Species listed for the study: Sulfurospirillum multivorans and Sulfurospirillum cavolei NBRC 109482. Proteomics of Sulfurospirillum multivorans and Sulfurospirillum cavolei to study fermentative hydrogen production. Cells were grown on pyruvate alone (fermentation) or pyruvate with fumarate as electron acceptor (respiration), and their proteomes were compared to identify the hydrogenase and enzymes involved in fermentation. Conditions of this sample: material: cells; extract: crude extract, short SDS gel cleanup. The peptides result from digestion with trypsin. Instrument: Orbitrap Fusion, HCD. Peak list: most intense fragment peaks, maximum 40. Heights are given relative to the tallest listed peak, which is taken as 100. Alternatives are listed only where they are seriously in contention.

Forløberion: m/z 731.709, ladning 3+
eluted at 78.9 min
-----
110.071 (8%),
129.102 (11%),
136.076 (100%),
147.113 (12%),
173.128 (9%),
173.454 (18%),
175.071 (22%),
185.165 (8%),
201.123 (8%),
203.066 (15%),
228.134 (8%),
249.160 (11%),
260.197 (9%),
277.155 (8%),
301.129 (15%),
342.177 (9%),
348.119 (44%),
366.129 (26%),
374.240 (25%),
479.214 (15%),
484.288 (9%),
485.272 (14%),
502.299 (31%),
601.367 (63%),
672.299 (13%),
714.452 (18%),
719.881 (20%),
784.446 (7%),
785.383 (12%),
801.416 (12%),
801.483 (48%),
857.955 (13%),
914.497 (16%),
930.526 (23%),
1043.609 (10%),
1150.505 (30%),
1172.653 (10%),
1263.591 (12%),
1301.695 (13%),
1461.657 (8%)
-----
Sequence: DSYLLYHEELESLVQNIK
Confidence: very high, 99%
Mods: none; Molecular formula: C99H153N23O33; Bonds covered: 16 of 17; Organism: Sulfurospirillum multivorans; Measured neutral mass: 2192.105 Da
Peaks accounted for: 136.076 (Y immonium), 601.367 (y5), 801.483 (y7), 348.119 (b3-H2O), 502.299 (y4), 1150.505 (b9), 366.129 (b3), 374.240 (y3), 930.526 (y8), 175.071 (a2), 719.881 (y12 2+), 714.452 (y6), 914.497 (y15 2+), 301.129 (internal YH), 203.066 (b2), 479.214 (b4), 485.272 (y4-NH3), 1301.695 (y11), 857.955 (y14 2+), 147.113 (y1), 801.416 (y13 2+), 1263.591 (b10), 129.102 (y1-H2O), 249.160 (internal YL-CO), 1043.609 (y9), 1172.653 (y10), 484.288 (y4-H2O), 173.128 (internal SL-CO), 342.177 (internal VQN), 260.197 (y2), 110.071 (H immonium), 228.134 (internal VQ), 277.155 (internal YL), 1461.657 (b12-H2O), 201.123 (internal SL)